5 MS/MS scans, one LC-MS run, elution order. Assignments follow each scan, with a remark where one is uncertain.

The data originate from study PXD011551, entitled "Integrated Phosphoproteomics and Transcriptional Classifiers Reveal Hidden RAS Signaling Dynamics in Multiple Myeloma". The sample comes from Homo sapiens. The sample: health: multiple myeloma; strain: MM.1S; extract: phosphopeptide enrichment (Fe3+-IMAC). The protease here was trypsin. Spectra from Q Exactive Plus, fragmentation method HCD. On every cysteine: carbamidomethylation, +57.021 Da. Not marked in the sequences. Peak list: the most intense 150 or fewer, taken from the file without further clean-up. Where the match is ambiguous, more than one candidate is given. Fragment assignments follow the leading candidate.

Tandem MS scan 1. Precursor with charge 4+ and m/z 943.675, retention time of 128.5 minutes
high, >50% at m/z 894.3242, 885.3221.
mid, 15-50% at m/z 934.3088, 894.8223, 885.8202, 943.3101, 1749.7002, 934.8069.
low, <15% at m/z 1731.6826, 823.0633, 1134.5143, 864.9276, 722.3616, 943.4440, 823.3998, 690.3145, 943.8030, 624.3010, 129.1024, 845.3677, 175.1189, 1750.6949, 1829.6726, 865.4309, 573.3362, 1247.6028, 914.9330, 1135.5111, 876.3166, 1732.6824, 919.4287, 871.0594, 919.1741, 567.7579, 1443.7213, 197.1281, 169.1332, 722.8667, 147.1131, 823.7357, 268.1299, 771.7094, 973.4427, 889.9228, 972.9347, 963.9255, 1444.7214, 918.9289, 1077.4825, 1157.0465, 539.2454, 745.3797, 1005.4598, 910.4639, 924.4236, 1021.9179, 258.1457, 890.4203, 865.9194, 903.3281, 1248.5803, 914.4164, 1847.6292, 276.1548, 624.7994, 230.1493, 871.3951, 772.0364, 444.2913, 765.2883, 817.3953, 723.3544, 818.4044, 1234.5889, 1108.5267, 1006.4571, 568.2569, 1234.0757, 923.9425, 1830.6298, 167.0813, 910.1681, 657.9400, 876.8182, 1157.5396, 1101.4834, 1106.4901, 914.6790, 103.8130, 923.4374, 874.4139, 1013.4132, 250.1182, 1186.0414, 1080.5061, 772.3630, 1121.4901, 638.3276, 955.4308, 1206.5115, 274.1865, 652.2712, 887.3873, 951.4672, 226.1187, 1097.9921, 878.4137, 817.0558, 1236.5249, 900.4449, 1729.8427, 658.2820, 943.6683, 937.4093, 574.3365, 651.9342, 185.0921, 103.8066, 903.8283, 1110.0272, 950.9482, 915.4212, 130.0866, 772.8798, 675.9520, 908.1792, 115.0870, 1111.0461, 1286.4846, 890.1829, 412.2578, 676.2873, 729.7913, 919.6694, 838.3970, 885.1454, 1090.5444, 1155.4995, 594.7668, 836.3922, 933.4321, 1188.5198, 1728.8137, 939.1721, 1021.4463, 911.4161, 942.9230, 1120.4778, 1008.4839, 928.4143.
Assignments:
| m/z | ion |
|---|---|
| 823.0633 | y26 3+ |
| 1134.5143 | y11 |
| 864.9276 | y17 2+ |
| 722.3616 | y14 2+ |
| 823.3998 | y26 3+ M+1 |
| 690.3145 | y6 |
| 624.3010 | y12 2+ |
| 129.1024 | y1-H2O |
| 865.4309 | y17 2+ M+1 |
| 1247.6028 | y12 |
| 1135.5111 | y11 M+1 |
| 919.4287 | parent-H3PO4 4+ M+2 |
| 919.1741 | parent-H3PO4 4+ M+1 |
| 567.7579 | y11 2+ |
| 1443.7213 | y14 |
| 722.8667 | y14 2+ M+1 |
| 147.1131 | y1 |
| 823.7357 | y26 3+ M+2 |
| 771.7094 | y24 3+ |
| 973.4427 | b20-H3PO4 2+ M+1 |
| 972.9347 | b20-H3PO4 2+ |
| 1444.7214 | y14 M+1 |
| 918.9289 | parent-H3PO4 4+ |
| 1077.4825 | y10 |
| 1157.0465 | y24 2+ |
| 539.2454 | y10 2+ |
| 1021.9179 | b20 2+ |
| 258.1457 | y2-H2O |
| 276.1548 | y2 |
| 624.7994 | y12 2+ M+1 |
| 230.1493 | b2 |
| 1108.5267 | y23 2+ |
| 568.2569 | y11 2+ M+1 |
| 1234.0757 | y26 2+ |
| 657.9400 | b19 3+ |
| 1157.5396 | y24 2+ M+1 |
| 1013.4132 | b20-NH3 2+ |
| 1080.5061 | b9 |
| 1121.4901 | b10-NH3 M+1 |
| 638.3276 | b5 |
| 1206.5115 | b11-H3PO4 |
| 900.4449 | y18 2+ |
| 937.4093 | b19-H3PO4 2+ |
| 130.0866 | y1-NH3 |
| 772.8798 | y15 2+ |
| 1286.4846 | b11-H2O |
| 412.2578 | b4-H3PO4 |
| 729.7913 | b13 2+ |
| 1155.4995 | b23-H2O 2+ |
| 933.4321 | y8 |
| 1728.8137 | y17 |
| 939.1721 | parent-NH3 4+ |
| 1021.4463 | b21-H3PO4 2+ |
| 1120.4778 | b10-NH3 |
Likeliest peptide: KTS(+79.97)IKSHMSGS(+79.97)PGPGGSNTAPSTPVIGGSDKPGMEEK picked at isotope +1
Confidence: about even
Not ruled out: KTS(+79.97)IKSHMS(+79.97)GSPGPGGSNTAPSTPVIGGSDKPGMEEK picked at isotope +1 [less likely]; KTSIKS(+79.97)HMSGS(+79.97)PGPGGSNTAPSTPVIGGSDKPGMEEK picked at isotope +1 [less likely]; KTS(+79.97)IKS(+79.97)HMSGSPGPGGSNTAPSTPVIGGSDKPGMEEK picked at isotope +1 [less likely]
Observed mass: 3770.671 Da (M+1 peak)

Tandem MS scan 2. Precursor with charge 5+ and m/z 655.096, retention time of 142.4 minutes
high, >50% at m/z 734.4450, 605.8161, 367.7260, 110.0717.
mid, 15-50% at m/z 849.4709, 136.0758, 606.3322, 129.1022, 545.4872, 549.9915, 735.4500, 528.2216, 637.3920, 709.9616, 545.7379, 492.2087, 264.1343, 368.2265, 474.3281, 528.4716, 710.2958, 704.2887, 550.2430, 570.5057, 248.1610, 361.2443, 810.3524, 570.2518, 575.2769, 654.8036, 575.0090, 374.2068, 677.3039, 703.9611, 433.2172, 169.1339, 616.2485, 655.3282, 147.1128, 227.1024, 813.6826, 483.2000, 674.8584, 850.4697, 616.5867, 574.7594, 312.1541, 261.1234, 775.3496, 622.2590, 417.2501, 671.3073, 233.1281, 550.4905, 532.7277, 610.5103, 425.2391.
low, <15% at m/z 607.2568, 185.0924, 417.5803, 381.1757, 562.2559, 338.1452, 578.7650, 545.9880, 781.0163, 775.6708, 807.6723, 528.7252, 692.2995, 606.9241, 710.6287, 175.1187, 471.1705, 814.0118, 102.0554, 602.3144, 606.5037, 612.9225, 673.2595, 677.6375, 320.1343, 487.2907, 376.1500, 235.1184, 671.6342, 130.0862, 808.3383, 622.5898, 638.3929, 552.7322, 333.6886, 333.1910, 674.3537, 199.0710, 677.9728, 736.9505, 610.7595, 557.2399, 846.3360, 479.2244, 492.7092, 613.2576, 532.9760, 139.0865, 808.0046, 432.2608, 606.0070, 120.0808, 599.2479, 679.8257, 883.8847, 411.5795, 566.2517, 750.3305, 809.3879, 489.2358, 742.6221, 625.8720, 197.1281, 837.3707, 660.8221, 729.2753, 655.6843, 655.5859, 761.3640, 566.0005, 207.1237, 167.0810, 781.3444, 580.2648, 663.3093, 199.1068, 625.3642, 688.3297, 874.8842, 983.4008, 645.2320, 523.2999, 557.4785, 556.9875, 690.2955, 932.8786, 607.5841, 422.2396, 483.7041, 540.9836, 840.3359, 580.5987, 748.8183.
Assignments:
| m/z | ion |
|---|---|
| 734.4450 | y6 |
| 367.7260 | y6 2+ |
| 110.0717 | immonium H |
| 849.4709 | y7 |
| 136.0758 | immonium Y |
| 606.3322 | y11-H3PO4 2+ |
| 129.1022 | y1-H2O |
| 735.4500 | y6 M+1 |
| 637.3920 | y5 |
| 492.2087 | b9-H3PO4 2+ |
| 368.2265 | y6 2+ M+1 |
| 474.3281 | y4 |
| 248.1610 | y2 |
| 361.2443 | y3 |
| 374.2068 | PYL internal |
| 147.1128 | y1 |
| 850.4697 | y7 M+1 |
| 312.1541 | PVD internal |
| 622.2590 | b16 3+ |
| 425.2391 | y7 2+ |
| 338.1452 | b3 |
| 102.0554 | a1 |
| 673.2595 | PPS(+79.97)PVD internal |
| 320.1343 | b3-H2O |
| 487.2907 | PYLL internal |
| 376.1500 | DPY internal |
| 130.0862 | y1-NH3 |
| 622.5898 | b16 3+ M+1 |
| 638.3929 | y5 M+1 |
| 846.3360 | b22 3+ |
| 492.7092 | b9-H3PO4 2+ M+1 |
| 883.8847 | b16-H3PO4 2+ |
| 489.2358 | DPYL internal |
| 742.6221 | b19 3+ |
| 983.4008 | b9-H3PO4 |
| 645.2320 | b11-H2O 2+ |
| 523.2999 | y9 2+ |
| 932.8786 | b16 2+ |
Likeliest peptide: EAHHSNTHS(+79.97)PEVSHPHPPS(+79.97)PVDPYLLTK picked at isotope +1
Confidence: about even
Not ruled out: EAHHS(+79.97)NTHSPEVSHPHPPS(+79.97)PVDPYLLTK picked at isotope +1 [less likely]; EAHHSNT(+79.97)HSPEVSHPHPPS(+79.97)PVDPYLLTK picked at isotope +1 [less likely]; EAHHSNTHS(+79.97)PEVS(+79.97)HPHPPSPVDPYLLTK picked at isotope +1 [less likely]
Taxon: Homo sapiens | Observed mass: 3270.444 Da (M+1 peak)

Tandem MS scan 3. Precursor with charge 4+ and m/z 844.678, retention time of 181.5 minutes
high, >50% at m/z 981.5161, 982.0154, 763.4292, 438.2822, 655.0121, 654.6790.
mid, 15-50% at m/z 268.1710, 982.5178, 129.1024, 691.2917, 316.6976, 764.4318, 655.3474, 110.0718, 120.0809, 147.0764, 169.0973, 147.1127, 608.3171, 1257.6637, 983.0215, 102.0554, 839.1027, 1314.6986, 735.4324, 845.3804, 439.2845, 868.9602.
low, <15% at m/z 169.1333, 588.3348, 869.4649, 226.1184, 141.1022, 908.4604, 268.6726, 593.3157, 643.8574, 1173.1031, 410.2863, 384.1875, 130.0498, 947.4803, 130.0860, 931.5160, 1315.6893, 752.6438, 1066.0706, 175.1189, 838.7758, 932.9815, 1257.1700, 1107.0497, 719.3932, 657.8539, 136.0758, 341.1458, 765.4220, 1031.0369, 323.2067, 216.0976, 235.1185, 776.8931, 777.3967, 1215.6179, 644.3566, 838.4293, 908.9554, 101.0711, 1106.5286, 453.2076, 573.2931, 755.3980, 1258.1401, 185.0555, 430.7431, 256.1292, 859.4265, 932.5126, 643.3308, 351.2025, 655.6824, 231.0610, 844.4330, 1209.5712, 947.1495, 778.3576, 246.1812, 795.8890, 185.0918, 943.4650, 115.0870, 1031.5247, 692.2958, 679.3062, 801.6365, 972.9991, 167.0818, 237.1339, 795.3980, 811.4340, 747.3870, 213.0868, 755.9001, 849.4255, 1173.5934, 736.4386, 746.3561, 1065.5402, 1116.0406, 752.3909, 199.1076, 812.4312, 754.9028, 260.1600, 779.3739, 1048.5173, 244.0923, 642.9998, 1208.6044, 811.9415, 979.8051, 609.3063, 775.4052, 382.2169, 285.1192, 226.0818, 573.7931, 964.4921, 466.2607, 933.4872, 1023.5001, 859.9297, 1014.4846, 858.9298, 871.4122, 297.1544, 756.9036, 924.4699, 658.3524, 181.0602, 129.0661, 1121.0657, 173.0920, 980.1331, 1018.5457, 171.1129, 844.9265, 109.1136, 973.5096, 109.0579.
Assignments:
| m/z | ion |
|---|---|
| 981.5161 | y17 2+ |
| 982.0154 | y17 2+ M+1 |
| 763.4292 | b7 |
| 438.2822 | b4 |
| 655.0121 | y17 3+ M+1 |
| 654.6790 | y17 3+ |
| 268.1710 | b5 2+ |
| 982.5178 | y17 2+ M+2 |
| 129.1024 | y1-H2O |
| 316.6976 | b6 2+ |
| 764.4318 | b7 M+1 |
| 655.3474 | y17 3+ M+2 |
| 110.0718 | immonium H |
| 169.0973 | AP internal |
| 147.1127 | y1 |
| 608.3171 | b12-H3PO4 2+ |
| 983.0215 | y17 2+ M+3 |
| 102.0554 | immonium E |
| 1314.6986 | b13-H3PO4 |
| 735.4324 | a7 |
| 439.2845 | b4 M+1 |
| 868.9602 | y15 2+ |
| 869.4649 | y15 2+ M+1 |
| 226.1184 | PQ internal |
| 141.1022 | AP-CO internal |
| 268.6726 | b5 2+ M+1 |
| 1173.1031 | y21-H3PO4 2+ |
| 410.2863 | a4 |
| 384.1875 | PASQ internal |
| 130.0860 | y1-NH3 |
| 931.5160 | b9 |
| 932.9815 | y16 2+ |
| 719.3932 | y12 2+ |
| 657.8539 | b13-H3PO4 2+ |
| 341.1458 | PQD internal |
| 1031.0369 | y18 2+ |
| 216.0976 | SQ internal |
| 1215.6179 | b12-H3PO4 |
| 101.0711 | immonium Q |
| 755.3980 | y13 2+ M+1 |
| 430.7431 | b8 2+ |
| 256.1292 | PAS internal |
| 932.5126 | b9 M+1 |
| 655.6824 | y17 3+ M+3 |
| 246.1812 | y2 |
| 972.9991 | y17-NH3 2+ |
| 755.9001 | y13 2+ M+2 |
| 736.4386 | a7 M+1 |
| 746.3561 | b14-H2O 2+ |
| 754.9028 | y13 2+ |
| 244.0923 | QD internal |
| 382.2169 | b7 2+ |
| 466.2607 | b9 2+ |
| 933.4872 | y16 2+ M+1 |
| 924.4699 | y16-NH3 2+ |
| 658.3524 | b13-H3PO4 2+ M+1 |
| 1018.5457 | b10 |
Likeliest peptide: RAPLPPMPASQS(+79.97)VPQDLAHIQERPASCIVK picked at isotope +2
Confidence: about even
Not ruled out: RAPLPPMPAS(+79.97)QSVPQDLAHIQERPASCIVK picked at isotope +2 [about even]
Taxon: Homo sapiens | Observed mass: 3374.683 Da (M+2 peak)

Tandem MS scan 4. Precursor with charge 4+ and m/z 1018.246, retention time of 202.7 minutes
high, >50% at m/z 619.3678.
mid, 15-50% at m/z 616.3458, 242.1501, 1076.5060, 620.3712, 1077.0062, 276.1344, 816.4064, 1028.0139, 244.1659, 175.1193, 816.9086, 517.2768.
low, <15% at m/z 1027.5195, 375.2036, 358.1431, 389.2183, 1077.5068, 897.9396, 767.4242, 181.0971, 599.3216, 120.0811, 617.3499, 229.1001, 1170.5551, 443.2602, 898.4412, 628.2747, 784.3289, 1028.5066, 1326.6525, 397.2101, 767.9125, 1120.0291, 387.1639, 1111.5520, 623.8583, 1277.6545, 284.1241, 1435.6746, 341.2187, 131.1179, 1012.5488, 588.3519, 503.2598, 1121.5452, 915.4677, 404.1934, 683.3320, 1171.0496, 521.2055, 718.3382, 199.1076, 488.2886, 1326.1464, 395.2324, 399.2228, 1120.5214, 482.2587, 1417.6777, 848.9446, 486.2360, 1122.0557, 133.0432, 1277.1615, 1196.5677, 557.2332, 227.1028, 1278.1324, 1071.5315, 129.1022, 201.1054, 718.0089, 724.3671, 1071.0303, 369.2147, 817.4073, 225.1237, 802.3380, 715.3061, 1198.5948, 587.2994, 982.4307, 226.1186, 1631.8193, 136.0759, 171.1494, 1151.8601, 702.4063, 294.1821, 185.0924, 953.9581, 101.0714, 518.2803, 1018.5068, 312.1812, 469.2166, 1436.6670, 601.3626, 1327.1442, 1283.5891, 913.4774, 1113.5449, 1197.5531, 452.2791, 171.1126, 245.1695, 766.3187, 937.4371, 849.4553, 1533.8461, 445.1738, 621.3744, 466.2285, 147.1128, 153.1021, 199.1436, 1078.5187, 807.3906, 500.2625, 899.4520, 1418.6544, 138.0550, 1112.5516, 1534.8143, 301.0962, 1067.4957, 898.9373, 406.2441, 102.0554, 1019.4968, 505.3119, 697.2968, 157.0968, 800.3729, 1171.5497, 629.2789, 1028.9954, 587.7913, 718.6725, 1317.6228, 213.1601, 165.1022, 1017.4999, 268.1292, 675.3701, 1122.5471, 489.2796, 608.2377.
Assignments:
| m/z | ion |
|---|---|
| 619.3678 | y5 |
| 616.3458 | b5 |
| 242.1501 | b2 |
| 1076.5060 | y18 2+ |
| 620.3712 | y5 M+1 |
| 1077.0062 | y18 2+ M+1 |
| 276.1344 | QF internal |
| 816.4064 | y14 2+ |
| 1028.0139 | y18-H3PO4 2+ M+1 |
| 175.1193 | y1 |
| 816.9086 | y14 2+ M+1 |
| 517.2768 | b4 |
| 1027.5195 | y18-H3PO4 2+ |
| 375.2036 | FQV internal |
| 358.1431 | PME internal |
| 389.2183 | b3 |
| 1077.5068 | y18 2+ M+2 |
| 897.9396 | y15 2+ |
| 767.4242 | y14-H3PO4 2+ |
| 181.0971 | PT-H2O internal |
| 599.3216 | b5-NH3 |
| 120.0811 | immonium F |
| 617.3499 | b5 M+1 |
| 229.1001 | PM internal |
| 1170.5551 | y20 2+ |
| 898.4412 | y15 2+ M+1 |
| 628.2747 | PEGLCA internal |
| 1028.5066 | y18-H3PO4 2+ M+2 |
| 1326.6525 | y23 2+ M+1 |
| 397.2101 | PEGL internal |
| 1120.0291 | y19 2+ |
| 1277.6545 | y23-H3PO4 2+ M+1 |
| 284.1241 | PEG internal |
| 1012.5488 | b9 |
| 588.3519 | a5 |
| 503.2598 | QFQV internal |
| 404.1934 | QFQ internal |
| 1171.0496 | y20 2+ M+1 |
| 521.2055 | PMEY internal |
| 718.3382 | y18 3+ M+1 |
| 199.1076 | PT internal |
| 1326.1464 | y23 2+ |
| 399.2228 | SPTL internal |
| 1120.5214 | y19 2+ M+1 |
| 1417.6777 | b13 |
| 848.9446 | y15-H3PO4 2+ |
| 133.0432 | immonium C(cam) |
| 1277.1615 | y23-H3PO4 2+ |
| 227.1028 | PE internal |
| 1071.5315 | y19-H3PO4 2+ M+1 |
| 201.1054 | PM-CO internal |
| 718.0089 | y18 3+ |
| 724.3671 | y12 2+ |
| 1071.0303 | y19-H3PO4 2+ |
| 817.4073 | y14 2+ M+2 |
| 225.1237 | b2-NH3 |
| 1631.8193 | y14 |
| 136.0759 | immonium Y |
| 702.4063 | y6-H3PO4 |
| 185.0924 | SP internal |
| 101.0714 | immonium Q |
| 518.2803 | b4 M+1 |
| 312.1812 | y2 |
| 1327.1442 | y23 2+ M+2 |
| 913.4774 | y16-H3PO4 2+ |
| 171.1126 | GL internal |
| 937.4371 | y7 |
| 445.1738 | SPME internal |
| 621.3744 | y5 M+2 |
| 1067.4957 | y18-H2O 2+ |
| 898.9373 | y15 2+ M+2 |
| 102.0554 | immonium E |
| 157.0968 | SP-CO internal |
| 1171.5497 | y20 2+ M+2 |
| 629.2789 | PEGLCA internal M+1 |
| 718.6725 | y18 3+ M+2 |
| 1317.6228 | y23-NH3 2+ |
| 675.3701 | y12-H3PO4 2+ |
| 489.2796 | a4 |
Likeliest peptide: LQFQVPEGLCASSPTLTSPMEYPSPVNSLHT(+79.97)PPLHR picked at isotope +2
Confidence: almost certain
Monoisotopic mass: 4066.9322 Da | Taxon: Homo sapiens | Observed mass: 4068.955 Da (M+2 peak)

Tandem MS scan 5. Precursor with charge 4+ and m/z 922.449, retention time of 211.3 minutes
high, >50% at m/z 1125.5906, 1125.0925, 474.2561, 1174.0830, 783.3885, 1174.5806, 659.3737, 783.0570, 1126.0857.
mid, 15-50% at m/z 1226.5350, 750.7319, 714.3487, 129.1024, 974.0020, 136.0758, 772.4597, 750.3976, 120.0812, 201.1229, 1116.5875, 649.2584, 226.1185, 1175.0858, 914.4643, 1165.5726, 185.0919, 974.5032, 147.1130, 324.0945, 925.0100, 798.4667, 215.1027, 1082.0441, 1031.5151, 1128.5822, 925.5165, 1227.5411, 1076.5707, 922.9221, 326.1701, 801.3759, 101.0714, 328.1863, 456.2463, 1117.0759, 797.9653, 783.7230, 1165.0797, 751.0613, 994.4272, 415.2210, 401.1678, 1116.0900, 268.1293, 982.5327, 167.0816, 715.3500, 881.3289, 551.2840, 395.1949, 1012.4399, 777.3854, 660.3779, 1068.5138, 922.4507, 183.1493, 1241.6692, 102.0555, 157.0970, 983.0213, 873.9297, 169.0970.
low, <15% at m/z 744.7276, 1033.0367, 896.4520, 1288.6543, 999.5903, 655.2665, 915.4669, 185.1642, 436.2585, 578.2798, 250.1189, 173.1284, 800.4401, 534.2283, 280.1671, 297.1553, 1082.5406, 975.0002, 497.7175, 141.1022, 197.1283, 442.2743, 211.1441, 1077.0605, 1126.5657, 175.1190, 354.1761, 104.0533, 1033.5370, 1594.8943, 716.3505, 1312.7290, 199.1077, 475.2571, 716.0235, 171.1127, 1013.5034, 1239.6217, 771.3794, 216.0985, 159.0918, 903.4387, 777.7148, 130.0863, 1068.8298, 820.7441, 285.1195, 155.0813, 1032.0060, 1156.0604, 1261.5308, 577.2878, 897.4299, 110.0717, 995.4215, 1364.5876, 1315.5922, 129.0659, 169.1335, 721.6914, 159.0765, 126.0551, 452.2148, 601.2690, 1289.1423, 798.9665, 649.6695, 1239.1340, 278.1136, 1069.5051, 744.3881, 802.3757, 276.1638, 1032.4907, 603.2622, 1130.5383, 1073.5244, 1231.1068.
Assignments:
| m/z | ion |
|---|---|
| 1125.5906 | y22-H3PO4 2+ M+1 |
| 1125.0925 | y22-H3PO4 2+ |
| 474.2561 | y4 |
| 1174.0830 | y22 2+ |
| 783.3885 | y22 3+ M+1 |
| 1174.5806 | y22 2+ M+1 |
| 659.3737 | y6 |
| 783.0570 | y22 3+ |
| 1126.0857 | y22-H3PO4 2+ M+2 |
| 1226.5350 | b11 |
| 714.3487 | b7-H3PO4 |
| 129.1024 | a2 |
| 974.0020 | y18 2+ |
| 136.0758 | immonium Y |
| 772.4597 | y7 |
| 201.1229 | SL internal |
| 649.2584 | b6 |
| 226.1185 | b3-H3PO4 |
| 1175.0858 | y22 2+ M+2 |
| 914.4643 | b9-H3PO4 |
| 1165.5726 | y22-H2O 2+ M+1 |
| 185.0919 | PS internal |
| 974.5032 | y18 2+ M+1 |
| 147.1130 | y1 |
| 324.0945 | b3 |
| 925.0100 | y18-H3PO4 2+ |
| 798.4667 | y15 2+ M+1 |
| 215.1027 | VD internal |
| 1082.0441 | y20 2+ |
| 1031.5151 | y19 2+ |
| 925.5165 | y18-H3PO4 2+ M+1 |
| 1227.5411 | b11 M+1 |
| 1076.5707 | y21-H3PO4 2+ |
| 326.1701 | PLD internal |
| 801.3759 | b8-H3PO4 |
| 101.0714 | immonium Q |
| 328.1863 | LVD internal |
| 456.2463 | y4-H2O |
| 797.9653 | y15 2+ |
| 783.7230 | y22 3+ M+2 |
| 1165.0797 | y22-H2O 2+ |
| 994.4272 | b9-H2O |
| 415.2210 | SLVD internal |
| 401.1678 | PSTN(+0.98) internal |
| 982.5327 | y19-H3PO4 2+ |
| 167.0816 | PS-H2O internal |
| 715.3500 | b7-H3PO4 M+1 |
| 551.2840 | b6-H3PO4 |
| 1012.4399 | b9 |
| 660.3779 | y6 M+1 |
| 183.1493 | PL-CO internal |
| 102.0555 | immonium E |
| 157.0970 | b2 |
| 1033.0367 | y20-H3PO4 2+ |
| 999.5903 | y9 |
| 915.4669 | b9-H3PO4 M+1 |
| 436.2585 | b5-H3PO4 |
| 173.1284 | SL-CO internal |
| 534.2283 | b5 |
| 1082.5406 | y20 2+ M+1 |
| 975.0002 | y18 2+ M+2 |
| 211.1441 | PL internal |
| 1033.5370 | y20-H3PO4 2+ M+1 |
| 716.3505 | b7-H3PO4 M+2 |
| 199.1077 | PT internal |
| 475.2571 | y4 M+1 |
| 171.1127 | IG internal |
| 130.0863 | y1-NH3 |
| 820.7441 | y23 3+ |
| 155.0813 | PG internal |
| 897.4299 | y33 4+ |
| 721.6914 | y20 3+ |
| 798.9665 | y15 2+ M+2 |
| 649.6695 | y18 3+ |
| 1239.1340 | y24-H3PO4 2+ |
| 802.3757 | b8-H3PO4 M+1 |
| 1073.5244 | y20-NH3 2+ |
Likeliest peptide: VGS(+79.97)PLDYSLVDLPSTN(+0.98)GQS(+79.97)PGKAIENLIGKPTEK picked at isotope +1
Confidence: highly likely
Monoisotopic mass: 3684.7577 Da | Taxon: Homo sapiens | Observed mass: 3685.767 Da (M+1 peak)